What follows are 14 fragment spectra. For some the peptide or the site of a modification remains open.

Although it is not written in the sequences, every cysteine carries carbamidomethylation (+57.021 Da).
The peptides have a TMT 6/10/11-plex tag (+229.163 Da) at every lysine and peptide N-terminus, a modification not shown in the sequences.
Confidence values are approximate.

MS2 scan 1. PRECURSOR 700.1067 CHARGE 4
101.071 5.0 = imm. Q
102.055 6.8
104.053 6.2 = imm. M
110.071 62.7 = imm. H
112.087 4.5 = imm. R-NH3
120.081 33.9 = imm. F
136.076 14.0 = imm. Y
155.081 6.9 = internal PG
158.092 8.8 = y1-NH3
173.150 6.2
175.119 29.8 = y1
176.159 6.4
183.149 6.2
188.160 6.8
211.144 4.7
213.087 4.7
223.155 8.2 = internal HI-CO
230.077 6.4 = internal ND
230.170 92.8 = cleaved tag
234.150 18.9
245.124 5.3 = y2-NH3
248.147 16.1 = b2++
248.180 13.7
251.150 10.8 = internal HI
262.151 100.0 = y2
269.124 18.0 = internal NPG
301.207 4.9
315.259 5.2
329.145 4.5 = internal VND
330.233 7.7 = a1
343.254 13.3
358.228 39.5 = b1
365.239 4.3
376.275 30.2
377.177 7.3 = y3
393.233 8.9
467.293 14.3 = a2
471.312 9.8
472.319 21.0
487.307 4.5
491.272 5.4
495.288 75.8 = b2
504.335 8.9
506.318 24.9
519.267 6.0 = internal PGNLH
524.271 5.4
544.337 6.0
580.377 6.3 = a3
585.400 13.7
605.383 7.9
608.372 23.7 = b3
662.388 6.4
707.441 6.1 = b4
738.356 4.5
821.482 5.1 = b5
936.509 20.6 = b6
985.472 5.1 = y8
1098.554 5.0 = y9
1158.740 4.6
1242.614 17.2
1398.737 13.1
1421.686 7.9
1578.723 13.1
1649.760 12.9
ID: QHIVNDMNPGNLHLFINAYN(deam)SR - 0.98
Molecular formula: C120[13C]4H190N35[15N]O36S
Mass error: +0.3 ppm
Explained intensity: 67%
Organism: Homo sapiens
Stretches of unproven order: M7-H13, F15-Y19

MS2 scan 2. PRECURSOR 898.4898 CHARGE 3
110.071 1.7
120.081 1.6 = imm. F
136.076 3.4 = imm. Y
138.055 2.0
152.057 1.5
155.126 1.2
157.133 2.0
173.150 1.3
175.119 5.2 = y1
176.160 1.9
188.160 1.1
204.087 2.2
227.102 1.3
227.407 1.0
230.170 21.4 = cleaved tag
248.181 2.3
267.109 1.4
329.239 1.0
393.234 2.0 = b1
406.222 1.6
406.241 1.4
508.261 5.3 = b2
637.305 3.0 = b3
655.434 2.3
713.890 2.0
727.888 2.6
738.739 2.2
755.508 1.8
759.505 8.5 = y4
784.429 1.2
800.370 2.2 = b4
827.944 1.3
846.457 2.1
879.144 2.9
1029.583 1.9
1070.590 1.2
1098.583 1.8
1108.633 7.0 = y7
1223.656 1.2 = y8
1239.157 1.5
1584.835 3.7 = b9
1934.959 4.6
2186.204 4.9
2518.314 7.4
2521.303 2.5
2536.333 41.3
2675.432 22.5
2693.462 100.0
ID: YDEYVNVKDFSDKINR with an M+1 precursor - 0.99
Molecular formula: C113[13C]12H193N26[15N]3O36
Explained intensity: 22%
Organism: Homo sapiens
Stretches of unproven order: V5-K8, F10-D12, K13-N15

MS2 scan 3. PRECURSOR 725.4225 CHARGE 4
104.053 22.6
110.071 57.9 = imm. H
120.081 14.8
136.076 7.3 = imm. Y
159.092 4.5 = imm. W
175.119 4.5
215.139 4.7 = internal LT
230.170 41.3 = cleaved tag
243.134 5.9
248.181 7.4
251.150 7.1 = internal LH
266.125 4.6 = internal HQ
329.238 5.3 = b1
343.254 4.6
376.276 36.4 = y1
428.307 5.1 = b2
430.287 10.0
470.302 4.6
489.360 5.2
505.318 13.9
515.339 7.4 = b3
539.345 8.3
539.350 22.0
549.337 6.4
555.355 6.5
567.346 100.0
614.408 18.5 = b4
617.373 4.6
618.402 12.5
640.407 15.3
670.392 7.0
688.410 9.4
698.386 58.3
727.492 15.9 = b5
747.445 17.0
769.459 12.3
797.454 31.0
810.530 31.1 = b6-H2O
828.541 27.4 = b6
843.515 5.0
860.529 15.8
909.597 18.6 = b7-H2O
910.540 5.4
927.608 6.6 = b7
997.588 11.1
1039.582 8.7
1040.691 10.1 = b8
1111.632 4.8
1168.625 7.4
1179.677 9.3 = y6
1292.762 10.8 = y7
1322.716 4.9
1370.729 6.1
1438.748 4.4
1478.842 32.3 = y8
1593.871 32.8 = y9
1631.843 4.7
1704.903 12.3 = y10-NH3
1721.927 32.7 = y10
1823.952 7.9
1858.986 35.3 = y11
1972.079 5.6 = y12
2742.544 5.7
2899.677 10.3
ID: VVSVLTVLHQDWLN(-nh3)GKEYK - 0.70; other - 0.30

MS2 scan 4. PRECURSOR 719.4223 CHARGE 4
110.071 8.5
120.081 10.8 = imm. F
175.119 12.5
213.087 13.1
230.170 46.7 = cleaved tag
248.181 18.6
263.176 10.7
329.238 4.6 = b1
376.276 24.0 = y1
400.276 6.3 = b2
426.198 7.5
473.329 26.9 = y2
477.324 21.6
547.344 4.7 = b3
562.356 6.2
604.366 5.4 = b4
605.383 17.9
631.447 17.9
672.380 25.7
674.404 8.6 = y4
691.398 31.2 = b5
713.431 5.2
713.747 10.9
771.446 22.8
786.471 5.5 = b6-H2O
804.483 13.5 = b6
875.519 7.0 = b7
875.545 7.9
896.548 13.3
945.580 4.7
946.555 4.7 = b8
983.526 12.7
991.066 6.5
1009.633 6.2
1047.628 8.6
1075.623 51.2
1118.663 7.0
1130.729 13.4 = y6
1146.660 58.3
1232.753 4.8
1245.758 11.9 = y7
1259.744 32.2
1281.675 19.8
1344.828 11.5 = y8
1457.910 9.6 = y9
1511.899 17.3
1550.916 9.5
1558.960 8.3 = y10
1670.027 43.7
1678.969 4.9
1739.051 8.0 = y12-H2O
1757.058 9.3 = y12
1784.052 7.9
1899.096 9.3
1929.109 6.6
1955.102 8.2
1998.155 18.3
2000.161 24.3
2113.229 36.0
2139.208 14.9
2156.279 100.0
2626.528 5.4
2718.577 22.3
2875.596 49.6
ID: VAFGSLAANGPTTLVDKVSNPK with an M+1 precursor - 0.75; VAFGSLAAN(deam)GPTTLVDKVSNPK - 0.25
Organism: Homo sapiens

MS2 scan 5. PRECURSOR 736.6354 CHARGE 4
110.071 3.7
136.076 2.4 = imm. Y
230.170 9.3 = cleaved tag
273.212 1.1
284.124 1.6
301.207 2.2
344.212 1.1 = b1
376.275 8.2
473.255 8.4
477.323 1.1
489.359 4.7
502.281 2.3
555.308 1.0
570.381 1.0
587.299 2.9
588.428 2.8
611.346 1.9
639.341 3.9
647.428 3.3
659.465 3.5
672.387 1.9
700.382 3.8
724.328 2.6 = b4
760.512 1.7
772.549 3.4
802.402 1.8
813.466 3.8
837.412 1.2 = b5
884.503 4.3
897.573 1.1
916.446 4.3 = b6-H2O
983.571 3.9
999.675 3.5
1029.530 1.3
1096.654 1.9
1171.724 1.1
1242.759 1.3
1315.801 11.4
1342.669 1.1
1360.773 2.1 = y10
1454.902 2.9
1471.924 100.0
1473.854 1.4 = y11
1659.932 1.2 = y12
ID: NYCGLPGEYWLGNDKISQLTR with an M+1 precursor - 0.90
Molecular formula: C126[13C]8H206N32[15N]2O38S
Explained intensity: 11%
Organism: Homo sapiens
Stretches of unproven order: Y2-G4, P6-Y9, G12-R21

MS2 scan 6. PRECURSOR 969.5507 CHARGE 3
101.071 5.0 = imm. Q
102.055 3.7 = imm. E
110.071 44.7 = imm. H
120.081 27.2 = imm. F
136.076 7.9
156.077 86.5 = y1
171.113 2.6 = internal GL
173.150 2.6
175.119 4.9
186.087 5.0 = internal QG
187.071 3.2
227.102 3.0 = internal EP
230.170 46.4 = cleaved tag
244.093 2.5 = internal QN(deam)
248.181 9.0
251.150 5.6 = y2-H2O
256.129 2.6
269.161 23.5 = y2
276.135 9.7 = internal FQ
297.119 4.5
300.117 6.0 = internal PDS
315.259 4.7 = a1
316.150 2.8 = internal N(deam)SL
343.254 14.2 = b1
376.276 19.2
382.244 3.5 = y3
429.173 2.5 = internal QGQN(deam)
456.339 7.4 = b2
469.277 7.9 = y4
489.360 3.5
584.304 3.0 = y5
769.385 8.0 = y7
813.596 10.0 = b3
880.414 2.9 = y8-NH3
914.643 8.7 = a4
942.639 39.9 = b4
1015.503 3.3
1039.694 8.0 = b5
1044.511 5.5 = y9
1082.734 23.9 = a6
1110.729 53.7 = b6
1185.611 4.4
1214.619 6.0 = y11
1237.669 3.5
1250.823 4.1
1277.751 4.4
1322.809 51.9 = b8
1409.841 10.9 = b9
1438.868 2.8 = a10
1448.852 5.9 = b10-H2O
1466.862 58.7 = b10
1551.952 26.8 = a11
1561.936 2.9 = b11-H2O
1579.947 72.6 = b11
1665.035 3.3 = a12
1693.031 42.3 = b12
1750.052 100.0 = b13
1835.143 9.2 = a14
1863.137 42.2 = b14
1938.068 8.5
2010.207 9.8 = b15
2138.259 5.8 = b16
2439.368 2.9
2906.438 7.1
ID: LIKEPAPDSGLLGLFQGQN(deam)SLLH - 0.98
Molecular formula: C127[13C]8H218N30[15N]2O38
Mass error: -0.6 ppm
Explained intensity: 91%
Organism: Homo sapiens
Stretches of unproven order: P7-D8, G17-Q18

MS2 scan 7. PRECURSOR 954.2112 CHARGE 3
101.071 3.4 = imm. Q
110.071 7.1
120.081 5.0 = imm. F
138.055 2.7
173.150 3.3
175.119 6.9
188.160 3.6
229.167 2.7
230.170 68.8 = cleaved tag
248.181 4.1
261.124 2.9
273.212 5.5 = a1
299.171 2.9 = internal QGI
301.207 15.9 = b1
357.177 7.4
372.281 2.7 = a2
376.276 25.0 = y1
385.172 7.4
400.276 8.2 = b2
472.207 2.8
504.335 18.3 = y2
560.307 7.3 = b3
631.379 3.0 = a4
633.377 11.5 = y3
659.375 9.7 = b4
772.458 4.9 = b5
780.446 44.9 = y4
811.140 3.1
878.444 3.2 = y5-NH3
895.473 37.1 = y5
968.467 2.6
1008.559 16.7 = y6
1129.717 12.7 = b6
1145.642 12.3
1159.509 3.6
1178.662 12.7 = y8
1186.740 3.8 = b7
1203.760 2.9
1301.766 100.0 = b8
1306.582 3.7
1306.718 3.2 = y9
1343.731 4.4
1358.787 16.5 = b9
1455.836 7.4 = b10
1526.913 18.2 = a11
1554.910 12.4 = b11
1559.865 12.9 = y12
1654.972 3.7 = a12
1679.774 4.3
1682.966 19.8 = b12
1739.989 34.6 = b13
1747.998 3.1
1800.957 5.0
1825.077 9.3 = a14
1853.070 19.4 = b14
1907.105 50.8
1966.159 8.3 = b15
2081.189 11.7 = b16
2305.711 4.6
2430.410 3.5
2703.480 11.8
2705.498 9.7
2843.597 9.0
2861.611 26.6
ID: AVCVLKGDGPVQGIIN(deam)FEQK - 0.99
Molecular formula: C120[13C]12H217N28[15N]3O36S
Mass error: -0.7 ppm
Explained intensity: 74%
Organism: Homo sapiens
Stretches of unproven order: none

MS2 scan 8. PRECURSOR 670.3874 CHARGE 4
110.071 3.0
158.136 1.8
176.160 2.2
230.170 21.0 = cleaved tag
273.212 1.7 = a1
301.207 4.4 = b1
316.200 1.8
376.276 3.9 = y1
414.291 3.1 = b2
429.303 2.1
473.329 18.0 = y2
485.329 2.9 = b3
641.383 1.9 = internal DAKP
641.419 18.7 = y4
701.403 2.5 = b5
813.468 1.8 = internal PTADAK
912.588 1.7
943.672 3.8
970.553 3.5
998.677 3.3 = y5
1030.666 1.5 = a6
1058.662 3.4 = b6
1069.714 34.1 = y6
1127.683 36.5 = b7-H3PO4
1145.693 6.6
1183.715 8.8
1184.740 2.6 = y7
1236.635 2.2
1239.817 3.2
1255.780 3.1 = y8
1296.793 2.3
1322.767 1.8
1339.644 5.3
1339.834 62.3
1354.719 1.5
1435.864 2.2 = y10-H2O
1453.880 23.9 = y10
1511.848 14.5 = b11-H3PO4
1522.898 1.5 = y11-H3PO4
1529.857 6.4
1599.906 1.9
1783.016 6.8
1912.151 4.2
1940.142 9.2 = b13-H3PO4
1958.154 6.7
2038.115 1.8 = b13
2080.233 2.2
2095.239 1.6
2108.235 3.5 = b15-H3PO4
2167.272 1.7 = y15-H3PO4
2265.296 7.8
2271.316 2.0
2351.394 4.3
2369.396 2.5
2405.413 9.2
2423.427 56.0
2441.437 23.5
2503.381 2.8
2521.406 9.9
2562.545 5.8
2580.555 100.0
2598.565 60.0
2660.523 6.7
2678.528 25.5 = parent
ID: ALASEKS(ph)PTADAKPAPK - 0.90; ALASEKSPT(ph)ADAKPAPK - 0.05
Molecular formula: C105[13C]16H205N24[15N]4O36P
Mass error: -0.8 ppm
Explained intensity: 36%
Organism: Homo sapiens
Stretches of unproven order: S4-E5, P8-T9, P14-A15

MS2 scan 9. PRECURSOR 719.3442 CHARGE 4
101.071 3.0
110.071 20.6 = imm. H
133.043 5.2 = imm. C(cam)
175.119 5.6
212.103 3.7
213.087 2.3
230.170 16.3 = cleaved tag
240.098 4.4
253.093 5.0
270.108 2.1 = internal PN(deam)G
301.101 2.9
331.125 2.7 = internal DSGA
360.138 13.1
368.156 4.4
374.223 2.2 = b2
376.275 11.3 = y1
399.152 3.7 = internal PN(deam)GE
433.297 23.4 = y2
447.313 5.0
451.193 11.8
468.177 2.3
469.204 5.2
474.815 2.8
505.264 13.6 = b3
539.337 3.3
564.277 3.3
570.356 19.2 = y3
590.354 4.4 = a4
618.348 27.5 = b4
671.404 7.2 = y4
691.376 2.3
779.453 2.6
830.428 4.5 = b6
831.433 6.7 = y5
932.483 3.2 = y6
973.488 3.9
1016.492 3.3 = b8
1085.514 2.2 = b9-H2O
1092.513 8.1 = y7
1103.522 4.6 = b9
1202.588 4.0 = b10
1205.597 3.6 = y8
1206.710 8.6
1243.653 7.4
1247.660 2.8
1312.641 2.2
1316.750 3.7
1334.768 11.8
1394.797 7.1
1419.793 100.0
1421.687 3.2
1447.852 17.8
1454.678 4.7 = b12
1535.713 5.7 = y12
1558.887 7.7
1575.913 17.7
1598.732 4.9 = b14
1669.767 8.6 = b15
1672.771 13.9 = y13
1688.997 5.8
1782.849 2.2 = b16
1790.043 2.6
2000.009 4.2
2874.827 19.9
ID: GSMIPN(deam)GESVHDSGAICTCTHGK - 0.98
Molecular formula: C112[13C]8H194N32[15N]2O41S3
Mass error: -1.2 ppm
Explained intensity: 44%
Organism: Homo sapiens
Stretches of unproven order: G1-S2, P5-N6, G7-E8, S13-G14

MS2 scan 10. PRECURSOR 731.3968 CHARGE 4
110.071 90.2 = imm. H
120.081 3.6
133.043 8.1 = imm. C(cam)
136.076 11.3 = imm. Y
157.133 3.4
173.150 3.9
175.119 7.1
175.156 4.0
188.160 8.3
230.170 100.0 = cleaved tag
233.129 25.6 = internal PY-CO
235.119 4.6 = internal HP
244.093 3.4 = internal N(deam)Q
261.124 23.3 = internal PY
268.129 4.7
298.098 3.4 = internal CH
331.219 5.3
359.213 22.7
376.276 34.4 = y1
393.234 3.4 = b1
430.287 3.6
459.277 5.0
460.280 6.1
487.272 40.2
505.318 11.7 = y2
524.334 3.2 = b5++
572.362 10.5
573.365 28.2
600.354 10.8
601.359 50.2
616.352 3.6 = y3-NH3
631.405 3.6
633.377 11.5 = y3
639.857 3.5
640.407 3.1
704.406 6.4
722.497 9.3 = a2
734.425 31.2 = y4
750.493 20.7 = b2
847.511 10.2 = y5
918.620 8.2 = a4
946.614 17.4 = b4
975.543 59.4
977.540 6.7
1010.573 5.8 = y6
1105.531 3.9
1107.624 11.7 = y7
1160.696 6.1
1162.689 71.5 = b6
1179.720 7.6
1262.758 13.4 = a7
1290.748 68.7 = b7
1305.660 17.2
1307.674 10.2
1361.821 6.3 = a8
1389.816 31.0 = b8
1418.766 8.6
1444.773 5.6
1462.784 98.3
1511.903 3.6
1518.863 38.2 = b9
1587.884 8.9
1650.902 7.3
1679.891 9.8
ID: YKPVTN(deam)QVECHPYLTQEK - 0.98
Molecular formula: C123[13C]12H211N28[15N]3O38S
Mass error: +0.5 ppm
Explained intensity: 58%
Stretches of unproven order: P3-V4, C10-H11

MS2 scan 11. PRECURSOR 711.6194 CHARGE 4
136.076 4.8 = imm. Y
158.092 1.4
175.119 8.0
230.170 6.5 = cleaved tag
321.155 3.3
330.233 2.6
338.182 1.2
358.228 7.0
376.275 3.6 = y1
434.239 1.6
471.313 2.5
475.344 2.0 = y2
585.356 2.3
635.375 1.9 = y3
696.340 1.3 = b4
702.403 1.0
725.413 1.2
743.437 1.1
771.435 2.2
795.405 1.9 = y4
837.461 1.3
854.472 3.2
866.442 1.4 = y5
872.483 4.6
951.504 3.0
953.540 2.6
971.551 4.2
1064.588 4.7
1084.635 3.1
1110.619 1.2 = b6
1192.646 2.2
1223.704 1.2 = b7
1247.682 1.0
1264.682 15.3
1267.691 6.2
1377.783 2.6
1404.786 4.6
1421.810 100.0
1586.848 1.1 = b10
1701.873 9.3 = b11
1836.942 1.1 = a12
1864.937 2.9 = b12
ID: YSTN(deam)GKITFDDYIACCVK - 0.85; other - 0.15
Molecular formula: C118[13C]12H202N25[15N]3O38S2
Mass error: -0.2 ppm
Explained intensity: 17%
Organism: Homo sapiens
Stretches of unproven order: Y1-N4, G5-K6, T8-D10

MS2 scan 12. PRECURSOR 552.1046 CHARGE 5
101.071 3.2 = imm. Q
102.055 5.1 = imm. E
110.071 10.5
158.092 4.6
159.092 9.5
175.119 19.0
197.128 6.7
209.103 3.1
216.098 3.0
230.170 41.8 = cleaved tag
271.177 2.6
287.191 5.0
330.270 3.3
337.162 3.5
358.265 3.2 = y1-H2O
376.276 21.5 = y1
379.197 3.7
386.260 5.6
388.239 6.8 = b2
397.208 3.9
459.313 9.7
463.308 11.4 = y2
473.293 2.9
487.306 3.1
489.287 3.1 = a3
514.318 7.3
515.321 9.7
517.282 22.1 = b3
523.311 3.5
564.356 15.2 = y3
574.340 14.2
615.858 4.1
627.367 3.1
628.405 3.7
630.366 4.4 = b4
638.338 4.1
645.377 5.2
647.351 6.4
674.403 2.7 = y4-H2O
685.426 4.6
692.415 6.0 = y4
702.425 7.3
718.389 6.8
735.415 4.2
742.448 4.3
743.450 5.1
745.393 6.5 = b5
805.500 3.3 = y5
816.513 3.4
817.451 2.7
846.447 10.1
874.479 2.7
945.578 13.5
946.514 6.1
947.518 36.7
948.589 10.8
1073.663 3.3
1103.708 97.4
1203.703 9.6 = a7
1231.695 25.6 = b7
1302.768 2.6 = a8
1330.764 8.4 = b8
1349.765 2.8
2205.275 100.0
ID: SAELN(deam)KEVSTNTAM(ox)IQTSK - 0.98
Molecular formula: C108[13C]12H205N26[15N]3O41S
Mass error: -0.6 ppm
Explained intensity: 30%
Organism: Homo sapiens
Stretches of unproven order: S1-A2, K6-E7, S9-M14

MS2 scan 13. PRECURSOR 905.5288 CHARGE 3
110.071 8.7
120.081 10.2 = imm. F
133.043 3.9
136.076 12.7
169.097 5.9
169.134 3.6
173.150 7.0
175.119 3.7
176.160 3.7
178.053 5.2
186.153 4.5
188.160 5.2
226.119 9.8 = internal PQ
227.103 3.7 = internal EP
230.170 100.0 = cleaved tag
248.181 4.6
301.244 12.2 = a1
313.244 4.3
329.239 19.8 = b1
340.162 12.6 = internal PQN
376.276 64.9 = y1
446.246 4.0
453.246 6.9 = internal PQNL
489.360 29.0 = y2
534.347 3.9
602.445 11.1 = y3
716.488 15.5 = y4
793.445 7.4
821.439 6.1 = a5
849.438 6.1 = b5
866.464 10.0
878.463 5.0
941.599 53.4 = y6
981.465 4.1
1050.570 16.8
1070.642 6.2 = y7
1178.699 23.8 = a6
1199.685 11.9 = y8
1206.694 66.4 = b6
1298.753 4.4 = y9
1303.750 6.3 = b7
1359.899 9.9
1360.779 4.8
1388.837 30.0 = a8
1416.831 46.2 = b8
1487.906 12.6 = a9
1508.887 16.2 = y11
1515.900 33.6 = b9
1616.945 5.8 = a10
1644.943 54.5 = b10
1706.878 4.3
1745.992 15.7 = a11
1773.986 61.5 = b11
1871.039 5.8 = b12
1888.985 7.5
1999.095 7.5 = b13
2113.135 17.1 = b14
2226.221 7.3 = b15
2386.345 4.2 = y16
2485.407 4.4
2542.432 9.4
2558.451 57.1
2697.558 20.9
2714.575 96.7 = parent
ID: VFD(-h2o)EFKPLVEEPQNLIK - 0.75; VFDE(-h2o)FKPLVEEPQNLIK - 0.10; other - 0.15
Organism: Homo sapiens

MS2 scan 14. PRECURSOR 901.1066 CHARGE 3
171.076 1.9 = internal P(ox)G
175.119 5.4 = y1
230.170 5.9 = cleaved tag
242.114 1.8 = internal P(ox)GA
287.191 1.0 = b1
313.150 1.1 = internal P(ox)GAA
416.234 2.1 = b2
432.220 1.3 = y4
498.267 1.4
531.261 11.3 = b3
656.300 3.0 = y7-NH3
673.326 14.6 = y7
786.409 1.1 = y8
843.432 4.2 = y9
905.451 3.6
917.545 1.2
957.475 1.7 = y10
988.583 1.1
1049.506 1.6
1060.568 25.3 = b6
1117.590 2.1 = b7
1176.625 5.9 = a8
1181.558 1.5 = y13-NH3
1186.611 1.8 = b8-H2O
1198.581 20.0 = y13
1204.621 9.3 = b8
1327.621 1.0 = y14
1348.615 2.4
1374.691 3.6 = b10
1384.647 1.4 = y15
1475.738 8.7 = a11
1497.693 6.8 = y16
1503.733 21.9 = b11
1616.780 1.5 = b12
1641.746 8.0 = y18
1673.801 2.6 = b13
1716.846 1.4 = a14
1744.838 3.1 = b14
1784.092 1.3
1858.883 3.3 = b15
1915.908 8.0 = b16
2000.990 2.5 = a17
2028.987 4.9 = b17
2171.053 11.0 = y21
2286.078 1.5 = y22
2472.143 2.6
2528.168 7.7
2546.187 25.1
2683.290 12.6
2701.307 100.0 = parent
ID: GEDGKDGSP(ox)GEP(ox)GANGLP(ox)GAAGER - 0.75; other - 0.25

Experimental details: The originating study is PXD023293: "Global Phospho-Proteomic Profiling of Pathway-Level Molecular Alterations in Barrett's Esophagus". organism=Homo sapiens. Enzyme used for proteolysis: trypsin. Measurements were performed with Q Exactive HF-X as the instrument. Multiply charged fragments may be listed at their singly charged m/z, since the data were charge-deconvoluted.